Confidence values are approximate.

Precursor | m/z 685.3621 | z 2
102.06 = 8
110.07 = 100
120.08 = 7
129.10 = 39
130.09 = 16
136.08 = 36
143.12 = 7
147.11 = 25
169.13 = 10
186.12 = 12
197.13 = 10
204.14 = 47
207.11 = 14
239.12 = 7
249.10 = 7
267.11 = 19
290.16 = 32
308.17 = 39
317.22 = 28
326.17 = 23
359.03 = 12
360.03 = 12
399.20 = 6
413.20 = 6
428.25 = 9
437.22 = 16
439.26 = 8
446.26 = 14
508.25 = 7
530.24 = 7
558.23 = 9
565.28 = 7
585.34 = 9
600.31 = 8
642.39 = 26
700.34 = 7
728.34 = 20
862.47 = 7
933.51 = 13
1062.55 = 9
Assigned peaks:
- 147.11: y1
- 204.14: y2
- 317.22: y3
- 446.26: y4
- 642.39: y6
- 862.47: y8
- 933.51: y9
- 1062.55: y10
- 600.31: y11^2
- 308.17: b3
- 437.22: b4
- 508.25: b5
- 565.28: b6
- 728.34: b7
- 413.20: b8^2
- 129.10: y1-18
- 130.09: y1-17
- 186.12: y2-18
- 428.25: y4-18
- 290.16: b3-18
- 143.12: a2
- 700.34: a7
- 169.13: PV-28 internal
- 197.13: PV internal
- 239.12: HE-28 internal
- 249.10: HE-18 internal
- 267.11: HE internal
- 326.17: PVE internal
- 439.26: PVEL internal
- 102.06: immonium E
- 110.07: immonium H
- 136.08: immonium Y
Assignment: GLHEAGYPVELGK
Confidence: very strong, 99%
Not ruled out: n/a
Precursor mass error: +4.3 ppm
Cleavages seen: 11 of 12
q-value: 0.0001
From protein: Serine-pyruvate aminotransferase (aspAT, Q1PXR8)
Residues: 356-368
Order not shown by the fragments: G1-L2

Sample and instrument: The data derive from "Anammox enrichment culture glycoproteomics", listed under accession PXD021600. Species in the dataset: Candidatus Kuenenia stuttgartensis and Candidatus Brocadia sapporoensis. Sample details: material: enrichment culture biomass. The peptides result from digestion with trypsin. Recorded with HCD fragmentation (instrument: Q Exactive).